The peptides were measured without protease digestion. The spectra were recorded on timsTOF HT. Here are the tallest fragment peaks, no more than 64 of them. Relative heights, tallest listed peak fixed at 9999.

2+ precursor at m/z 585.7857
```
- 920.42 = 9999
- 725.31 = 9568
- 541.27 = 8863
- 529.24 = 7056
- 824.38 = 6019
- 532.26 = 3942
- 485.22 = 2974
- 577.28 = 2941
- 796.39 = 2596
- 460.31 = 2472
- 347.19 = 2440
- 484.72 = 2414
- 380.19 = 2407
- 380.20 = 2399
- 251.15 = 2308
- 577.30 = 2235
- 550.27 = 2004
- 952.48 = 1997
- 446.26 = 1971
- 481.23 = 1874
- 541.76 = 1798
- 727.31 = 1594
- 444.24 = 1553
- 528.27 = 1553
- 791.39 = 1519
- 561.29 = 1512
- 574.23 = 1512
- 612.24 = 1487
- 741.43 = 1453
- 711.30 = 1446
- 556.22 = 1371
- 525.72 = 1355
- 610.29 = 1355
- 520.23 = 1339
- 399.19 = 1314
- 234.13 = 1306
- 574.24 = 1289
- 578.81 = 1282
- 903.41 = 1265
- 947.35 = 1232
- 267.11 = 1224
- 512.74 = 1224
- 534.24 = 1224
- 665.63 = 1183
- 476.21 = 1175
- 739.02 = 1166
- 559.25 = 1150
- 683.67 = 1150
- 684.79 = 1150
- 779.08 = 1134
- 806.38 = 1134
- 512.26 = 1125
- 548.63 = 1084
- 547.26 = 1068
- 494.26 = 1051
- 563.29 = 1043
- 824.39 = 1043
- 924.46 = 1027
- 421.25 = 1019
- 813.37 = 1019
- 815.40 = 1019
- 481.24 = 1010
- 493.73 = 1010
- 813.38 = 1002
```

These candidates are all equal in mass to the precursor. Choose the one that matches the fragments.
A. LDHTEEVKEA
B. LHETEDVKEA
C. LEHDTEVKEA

Best fit: B
Matched ions (b and y): 7 for A, 14 for B and 9 for C.

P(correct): 99%
Explained peaks: y8 = 920.42, b6 = 725.31, b9 2+ = 541.27, y9 2+ = 529.24, b7 = 824.38, b9-H2O 2+ = 532.26, precursor-NH3 2+ = 577.28, a7 = 796.39, y3 = 347.19, b3 = 380.19, b2 = 251.15, b8 = 952.48, y4 = 446.26, y7 = 791.39, y5 = 561.29, b5 = 610.29, y9-H2O 2+ = 520.23, internal HE = 267.11, b7-H2O = 806.38, b4 = 481.24